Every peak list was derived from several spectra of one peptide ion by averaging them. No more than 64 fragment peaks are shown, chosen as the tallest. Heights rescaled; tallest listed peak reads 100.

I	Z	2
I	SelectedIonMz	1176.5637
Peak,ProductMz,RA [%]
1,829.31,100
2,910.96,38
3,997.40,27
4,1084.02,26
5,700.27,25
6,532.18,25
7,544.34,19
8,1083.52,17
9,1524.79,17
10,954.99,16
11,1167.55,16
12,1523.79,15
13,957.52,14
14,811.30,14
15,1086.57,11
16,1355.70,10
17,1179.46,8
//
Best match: ADEESPAEPAPTAEGEGAVATKPK - 90%
Monoisotopic mass: 2351.1129 Da | Intensity explained: 94% | Bond coverage: 8 of 23 | Order taken from the database: A1-D2, E3-S5, P6-A7, P9-A10, P11-A13, G15-V19, A20-K24
Interpreted peaks: 544.34 y(5)+, 957.52 y(10)+, 1086.57 y(11)+, 1355.70 y(14)+, 1523.79 y(16)+, 910.96 y(19)++, 1083.52 y(22)++, 532.18 b(5)+, 700.27 b(7)+, 829.31 b(8)+, 997.40 b(10)+, 811.30 b(8)-H2O+, 1167.55 parent-H2O++, 1084.02 y(22)++ M+1, 1524.79 y(16)+ M+1

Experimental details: Sampled organism(s): Zea mays. The spectra were recorded with CID fragmentation.